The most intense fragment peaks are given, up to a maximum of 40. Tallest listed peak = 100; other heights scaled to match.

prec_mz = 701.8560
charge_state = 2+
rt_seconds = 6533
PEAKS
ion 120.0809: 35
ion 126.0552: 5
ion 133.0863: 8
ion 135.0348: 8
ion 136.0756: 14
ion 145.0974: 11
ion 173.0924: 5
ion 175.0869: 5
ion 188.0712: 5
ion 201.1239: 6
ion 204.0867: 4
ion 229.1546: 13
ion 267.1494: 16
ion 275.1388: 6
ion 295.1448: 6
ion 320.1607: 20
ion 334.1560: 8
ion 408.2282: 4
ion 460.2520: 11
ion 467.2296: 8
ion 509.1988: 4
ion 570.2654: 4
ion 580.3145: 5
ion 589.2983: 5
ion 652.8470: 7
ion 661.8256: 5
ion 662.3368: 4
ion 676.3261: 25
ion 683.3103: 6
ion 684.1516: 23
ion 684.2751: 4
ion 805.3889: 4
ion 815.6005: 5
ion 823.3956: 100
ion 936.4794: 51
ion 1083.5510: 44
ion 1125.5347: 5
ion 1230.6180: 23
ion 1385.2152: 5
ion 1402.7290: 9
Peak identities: y4 at 460.2520 | y5 at 589.2983 | y6 at 676.3261 | y7 at 823.3956 | y8 at 936.4794 | y9 at 1083.5510 | y10 at 1230.6180 | b2 at 173.0924 | b3 at 320.1607 | b4 at 467.2296 | b5 at 580.3145 | y7-H2O at 805.3889 | a2 at 145.0974 | FF-CO internal at 267.1494 | FF internal at 295.1448 | FFI internal at 408.2282 | F immonium at 120.0809
Sequences that fit:
1) TAFFIFSEGVER [0.99]
Modifications: none
Elemental formula: C66H95N15O19
Calculated monoisotopic mass: 1401.6929 Da
Error: +3.3 ppm
Intensity explained: 70%
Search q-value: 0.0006
Organism: Homo sapiens
Observed mass: 1401.697 Da
Residues the ladder does not order: T1-A2, G9-R12

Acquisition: The specimen is from Homo sapiens. Sample conditions: material: primary tumor tissue (colon); clinical group: colorectal adenocarcinoma; extract: HLA class I peptides (W6/32 immunoprecipitation). The analysis was done without digesting the sample with a protease. Mass spectrometer used: Orbitrap Ascend.